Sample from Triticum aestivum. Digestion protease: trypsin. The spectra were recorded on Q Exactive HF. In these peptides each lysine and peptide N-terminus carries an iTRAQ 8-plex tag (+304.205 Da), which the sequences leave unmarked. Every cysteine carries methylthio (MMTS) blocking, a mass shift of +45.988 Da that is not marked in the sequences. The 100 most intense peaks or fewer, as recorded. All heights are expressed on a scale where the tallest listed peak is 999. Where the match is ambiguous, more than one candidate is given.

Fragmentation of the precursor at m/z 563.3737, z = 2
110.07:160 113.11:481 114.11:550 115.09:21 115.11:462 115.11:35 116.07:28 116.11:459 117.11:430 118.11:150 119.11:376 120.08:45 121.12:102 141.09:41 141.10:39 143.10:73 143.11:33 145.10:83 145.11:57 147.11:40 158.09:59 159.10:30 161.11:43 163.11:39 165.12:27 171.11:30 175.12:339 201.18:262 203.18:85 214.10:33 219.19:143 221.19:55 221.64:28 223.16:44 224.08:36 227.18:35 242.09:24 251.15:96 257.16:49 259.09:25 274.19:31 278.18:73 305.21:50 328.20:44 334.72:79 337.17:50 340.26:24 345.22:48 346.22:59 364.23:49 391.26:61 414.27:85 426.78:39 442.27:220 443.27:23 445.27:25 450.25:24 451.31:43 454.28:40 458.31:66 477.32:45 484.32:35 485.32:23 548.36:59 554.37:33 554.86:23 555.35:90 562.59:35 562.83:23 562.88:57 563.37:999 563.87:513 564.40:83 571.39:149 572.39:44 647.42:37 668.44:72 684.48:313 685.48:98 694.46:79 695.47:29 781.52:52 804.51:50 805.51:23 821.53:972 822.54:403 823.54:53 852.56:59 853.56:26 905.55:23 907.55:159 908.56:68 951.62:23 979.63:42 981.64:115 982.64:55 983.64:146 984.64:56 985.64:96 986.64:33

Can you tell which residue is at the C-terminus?
R, arginine.

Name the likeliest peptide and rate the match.
HLLLAVR (confidence 99%)

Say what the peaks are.
563.37 parent^2; 114.11 reporter; 563.87 parent^2 iso1; 113.11 reporter; 115.11 reporter; 116.11 reporter; 117.11 reporter; 119.11 reporter; 175.12 y(1); 684.48 y(6); 442.27 b(1); 110.07 H immonium; 118.11 reporter; 571.39 y(5); 121.12 reporter; 685.48 y(6) iso1; 555.35 b(2); 414.27 a(1); 668.44 b(3); 458.31 y(4); 391.26 b(4)^2; 852.56 b(5); 158.09 y(1)-17; 781.52 b(4); 305.21 cleaved tag; 257.16 y(2)-17; 345.22 y(3); 328.20 y(3)-17; 572.39 y(5) iso1; 426.78 b(5)^2; 115.11 reporter; 554.37 parent-18^2; 274.19 y(2); 853.56 b(5) iso1; 340.26 int(LLL); 951.62 b(6); 443.27 b(1) iso1; 554.86 parent-18^2 iso1

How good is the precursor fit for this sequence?
With a calculated m/z of 563.3741, the error comes to -0.7 ppm.

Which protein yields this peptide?
Histone H2A.1 (H2A-9, P02275), residues 80 to 86; number of other genes with the same peptide: 65.

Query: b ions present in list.
b1, b2, b3, b4, b5 and b6.

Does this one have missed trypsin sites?
No missed cleavages.